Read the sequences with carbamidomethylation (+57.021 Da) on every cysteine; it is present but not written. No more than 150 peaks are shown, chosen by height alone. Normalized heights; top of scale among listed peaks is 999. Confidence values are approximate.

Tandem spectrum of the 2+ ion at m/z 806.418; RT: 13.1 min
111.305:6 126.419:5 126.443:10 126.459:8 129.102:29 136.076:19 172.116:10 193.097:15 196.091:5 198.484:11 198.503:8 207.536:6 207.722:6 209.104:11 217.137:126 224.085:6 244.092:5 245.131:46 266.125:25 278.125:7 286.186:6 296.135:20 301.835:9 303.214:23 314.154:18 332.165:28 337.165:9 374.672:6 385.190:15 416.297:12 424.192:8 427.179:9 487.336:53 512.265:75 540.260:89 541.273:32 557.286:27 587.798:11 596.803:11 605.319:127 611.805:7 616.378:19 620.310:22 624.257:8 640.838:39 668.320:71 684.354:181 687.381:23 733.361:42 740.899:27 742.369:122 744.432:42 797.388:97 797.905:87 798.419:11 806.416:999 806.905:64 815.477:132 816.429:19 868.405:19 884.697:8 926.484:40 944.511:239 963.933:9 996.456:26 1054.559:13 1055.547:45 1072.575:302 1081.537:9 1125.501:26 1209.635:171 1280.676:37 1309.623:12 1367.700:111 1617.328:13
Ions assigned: y2 +RK (303.214); y3 +L (416.297); y4 +A (487.336); y5 +E (616.378); y6 +Q (744.432); y7 +A (815.477); y8 +E (944.511); y9 +Q (1072.575); y10 +H (1209.635); y10 2+ (605.319); y11 +A (1280.676); y11 2+ (640.838); y12 +S (1367.700); y12 2+ (684.354); y13 2+ +I (740.899); b2 +MI (245.131); b3 +S (332.165); b5 +AH (540.260); b6 +Q (668.320); b8 +EA (868.405); b9 +Q (996.456); b10 +E (1125.501); b12 +AL (1309.623); b13 2+ +R (733.361); y1-H2O (129.102); y2-NH3 (286.186); y9-H2O (1054.559); y9-NH3 (1055.547); y10-NH3 2+ (596.803); b3-H2O (314.154); b4-H2O (385.190); a2 (217.137); a5 (512.265); prec-NH3 2+ (797.905); prec 2+ (806.416); internal AH (209.104); internal HQ (266.125); internal SAH-H2O (278.125); internal SAH (296.135); internal SAHQ (424.192)
Best match: MISAHQEAQEALRK (very strong, 99%)
Calculated monoisotopic mass: 1610.8199 Da; Bond coverage: 13 of 13; From protein: Uncharacterized protein (SMACR_03465, A0A8S8ZXP4); Position in protein: 1114-1127; Species: Sordaria macrospora; Order not fixed by the main ion series: none

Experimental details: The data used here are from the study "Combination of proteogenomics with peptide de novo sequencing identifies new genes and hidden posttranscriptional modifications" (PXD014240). This one is from Sordaria macrospora. Sample conditions: strain: R19027 (wild type); genotype: wild type; genome: PRJNA391581; material: mycelium; time: 7 days; medium: BMM liquid medium; method: trypsin digestion, pH 8. enzyme=trypsin.